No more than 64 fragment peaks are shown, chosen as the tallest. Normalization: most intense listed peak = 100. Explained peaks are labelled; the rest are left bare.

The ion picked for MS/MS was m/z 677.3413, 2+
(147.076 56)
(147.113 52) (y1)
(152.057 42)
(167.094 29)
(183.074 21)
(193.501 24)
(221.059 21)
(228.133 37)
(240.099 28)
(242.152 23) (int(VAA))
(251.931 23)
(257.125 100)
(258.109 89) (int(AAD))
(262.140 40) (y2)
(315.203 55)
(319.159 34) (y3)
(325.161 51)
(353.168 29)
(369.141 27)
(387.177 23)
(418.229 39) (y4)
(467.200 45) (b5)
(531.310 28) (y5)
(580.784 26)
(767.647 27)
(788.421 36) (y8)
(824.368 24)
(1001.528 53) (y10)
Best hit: SAGHNVAADLVGDK, probability 0.99
Theoretical neutral mass: 1352.6684 Da | Share of listed intensity explained: 41% | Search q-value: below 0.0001 | Protein's organism: Cupriavidus metallidurans

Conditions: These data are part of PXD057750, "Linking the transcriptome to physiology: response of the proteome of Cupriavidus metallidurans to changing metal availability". The sample under study is from Cupriavidus metallidurans CH34. Sample details: medium: Tris-buffered mineral salt medium with sodium gluconate. The protease here was trypsin. Instrument: Orbitrap Exploris 480, HCD.